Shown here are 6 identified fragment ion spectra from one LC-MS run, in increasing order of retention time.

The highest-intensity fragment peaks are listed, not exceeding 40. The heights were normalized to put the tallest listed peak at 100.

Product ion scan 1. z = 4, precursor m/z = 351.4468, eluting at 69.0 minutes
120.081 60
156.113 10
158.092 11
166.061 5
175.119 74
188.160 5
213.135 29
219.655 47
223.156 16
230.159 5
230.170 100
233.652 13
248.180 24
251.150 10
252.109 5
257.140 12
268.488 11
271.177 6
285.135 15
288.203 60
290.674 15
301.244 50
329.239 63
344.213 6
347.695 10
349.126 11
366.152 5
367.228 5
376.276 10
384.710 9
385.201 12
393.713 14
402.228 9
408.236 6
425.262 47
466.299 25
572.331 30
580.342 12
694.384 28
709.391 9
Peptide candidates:
1) (+229.16)-VHNNHFHIR	very high
Annotated peaks: 230.170: tag ion | 175.119: y1+ | 329.239: b1+ | 120.081: F immonium | 288.203: y2+ | 301.244: a1+ | 425.262: y3+ | 572.331: y4+ | 213.135: y3++ | 694.384: b4+ | 466.299: b2+ | 223.156: internal HI-CO | 290.674: b3++ | 285.135: internal HF | 233.652: b2++ | 580.342: b3+ | 257.140: internal HF-CO | 158.092: y1-NH3+ | 251.150: internal HI | 347.695: b4++ | 709.391: y5+ | 408.236: y3-NH3+ | 271.177: y2-NH3+ | 366.152: internal HNN | 252.109: internal HN

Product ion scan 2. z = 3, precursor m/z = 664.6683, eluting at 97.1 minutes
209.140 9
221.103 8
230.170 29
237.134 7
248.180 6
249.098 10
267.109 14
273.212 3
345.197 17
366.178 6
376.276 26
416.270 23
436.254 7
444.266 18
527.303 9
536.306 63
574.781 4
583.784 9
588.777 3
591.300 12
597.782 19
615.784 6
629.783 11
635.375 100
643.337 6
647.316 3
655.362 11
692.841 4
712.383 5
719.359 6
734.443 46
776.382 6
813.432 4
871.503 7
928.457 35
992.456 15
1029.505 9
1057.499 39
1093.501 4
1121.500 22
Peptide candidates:
1) (+229.16)-DVM(+15.99)QGTDEHVVC(+57.02)K(+229.16)	very high
Annotated peaks: 635.375: y3+ | 536.306: y2+ | 734.443: y4+ | 1057.499: b8-CH4SO+ | 928.457: b7-CH4SO+ | 230.170: tag ion | 376.276: y1+ | 416.270: a2+ | 1121.500: b8+ | 444.266: b2+ | 345.197: b1+ | 992.456: b7+ | 267.109: internal EH | 591.300: b3+ | 629.783: b9++ | 655.362: b4-CH4SO+ | 249.098: internal EH-H2O | 527.303: b3-CH4SO+ | 209.140: internal HV-CO | 871.503: y5+ | 436.254: y5++ | 237.134: internal HV | 643.337: parent-CH4SO+++ | 776.382: b5+ | 719.359: b4+ | 366.178: internal EHV | 712.383: b5-CH4SO+ | 813.432: b6-CH4SO+ | 692.841: y10-NH3++ | 1093.501: a8+

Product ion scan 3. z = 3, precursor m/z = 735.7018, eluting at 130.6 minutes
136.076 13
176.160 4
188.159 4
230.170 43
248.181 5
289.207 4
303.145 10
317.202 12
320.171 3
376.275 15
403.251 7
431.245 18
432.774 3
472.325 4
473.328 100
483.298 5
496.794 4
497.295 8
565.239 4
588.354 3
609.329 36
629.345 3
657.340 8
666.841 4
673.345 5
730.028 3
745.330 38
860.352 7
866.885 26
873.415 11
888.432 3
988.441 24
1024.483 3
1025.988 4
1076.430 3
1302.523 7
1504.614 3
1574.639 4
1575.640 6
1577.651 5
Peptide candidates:
1) (+229.16)-SNPETDDYRYFDPK(+229.16)	very high
Annotated peaks: 473.328: y2+ | 230.170: tag ion | 609.329: y7++ | 866.885: b12++ | 988.441: b7+ | 431.245: b2+ | 376.275: y1+ | 136.076: Y immonium | 317.202: b1+ | 873.415: b6+ | 657.340: b4+ | 403.251: a2+ | 289.207: a1+ | 666.841: y8++ | 588.354: y3+ | 730.028: parent-NH3+++ | 320.171: internal YR | 629.345: a4+

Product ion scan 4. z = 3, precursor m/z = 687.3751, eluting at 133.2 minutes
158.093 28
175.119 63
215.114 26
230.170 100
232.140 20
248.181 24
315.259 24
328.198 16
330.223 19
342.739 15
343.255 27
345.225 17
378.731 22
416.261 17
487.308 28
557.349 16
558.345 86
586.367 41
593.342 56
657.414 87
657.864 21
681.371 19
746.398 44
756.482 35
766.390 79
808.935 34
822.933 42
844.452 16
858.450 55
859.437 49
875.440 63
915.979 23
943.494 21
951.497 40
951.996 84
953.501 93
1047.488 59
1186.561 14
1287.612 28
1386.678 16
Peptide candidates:
1) (+229.16)-LGSAVVTRGDEC(+57.02)GLALGR	very high
Annotated peaks: 230.170: tag ion | 657.414: b5+ | 558.345: b4+ | 766.390: b13++ | 175.119: y1+ | 875.440: y8+ | 1047.488: y10+ | 593.342: b10++ | 858.450: b15++ | 859.437: y17++ | 746.398: y7+ | 822.933: b14++ | 586.367: y6+ | 756.482: b6+ | 487.308: b3+ | 1287.612: y12-NH3+ | 158.093: y1-NH3+ | 343.255: b1+ | 215.114: y2-NH3+ | 315.259: a1+ | 657.864: b11++ | 232.140: y2+ | 681.371: parent-H2O+++ | 416.261: y4+ | 345.225: y3+ | 1386.678: y13-NH3+ | 328.198: y3-NH3+ | 1186.561: y11-NH3+

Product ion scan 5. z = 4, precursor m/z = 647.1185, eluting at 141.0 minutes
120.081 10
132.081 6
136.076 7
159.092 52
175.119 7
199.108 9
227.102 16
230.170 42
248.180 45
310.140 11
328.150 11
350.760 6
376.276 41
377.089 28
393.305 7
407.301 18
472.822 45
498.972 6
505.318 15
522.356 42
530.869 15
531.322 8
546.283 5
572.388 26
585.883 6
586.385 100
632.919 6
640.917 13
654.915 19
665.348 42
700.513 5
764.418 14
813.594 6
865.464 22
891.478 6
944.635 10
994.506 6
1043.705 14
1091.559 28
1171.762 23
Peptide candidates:
1) (+229.16)-K(+229.16)LIMVQHWPETVC(+57.02)EK(+229.16)	very high
Annotated peaks: 586.385: b6++ | 159.092: W immonium | 472.822: b4++ | 230.170: tag ion | 665.348: y3+ | 522.356: b5++ | 376.276: y1+ | 1091.559: y7+ | 1171.762: b6+ | 865.464: y5+ | 654.915: b7++ | 407.301: b3++ | 227.102: internal PE | 505.318: y2+ | 764.418: y4+ | 1043.705: b5+ | 310.140: internal PET-H2O | 328.150: internal PET | 944.635: b4+ | 199.108: internal PE-CO | 531.322: b9+++ | 350.760: b2++ | 498.972: b8+++ | 994.506: y6+ | 813.594: b3+ | 546.283: y7++ | 700.513: b2+

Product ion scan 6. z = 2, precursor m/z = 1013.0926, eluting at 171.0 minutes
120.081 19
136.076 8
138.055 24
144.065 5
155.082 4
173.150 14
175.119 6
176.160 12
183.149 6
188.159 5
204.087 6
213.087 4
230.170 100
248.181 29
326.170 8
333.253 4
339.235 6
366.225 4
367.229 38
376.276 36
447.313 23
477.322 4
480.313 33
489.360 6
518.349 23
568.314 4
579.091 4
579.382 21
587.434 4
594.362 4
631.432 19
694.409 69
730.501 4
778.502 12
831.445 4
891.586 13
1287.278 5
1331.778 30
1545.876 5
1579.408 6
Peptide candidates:
1) (+229.16)-HLVDPIDDLFLAAK(+229.16)	very high
Annotated peaks: 230.170: tag ion | 694.409: b4+ | 367.229: b1+ | 376.276: y1+ | 480.313: b2+ | 1331.778: y10+ | 518.349: y3+ | 447.313: y2+ | 579.382: b3+ | 631.432: y4+ | 120.081: F immonium | 891.586: y6+ | 778.502: y5+ | 326.170: internal DPI | 339.235: a1+ | 1545.876: y12+ | 213.087: internal DP

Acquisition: The sample was taken from Homo sapiens. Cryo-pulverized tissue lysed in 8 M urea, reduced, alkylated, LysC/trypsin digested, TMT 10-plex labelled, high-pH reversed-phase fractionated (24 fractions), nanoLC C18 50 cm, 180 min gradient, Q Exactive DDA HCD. Recorded for this sample: material: lung tissue; clinical group: never-smoker lung adenocarcinoma without EGFR or ALK alteration; extract: tryptic peptides, high-pH reversed-phase fraction, global proteome; fraction: 24. Proteins were subjected to digestion with trypsin. The spectra come from Q Exactive, and fragmentation was by HCD.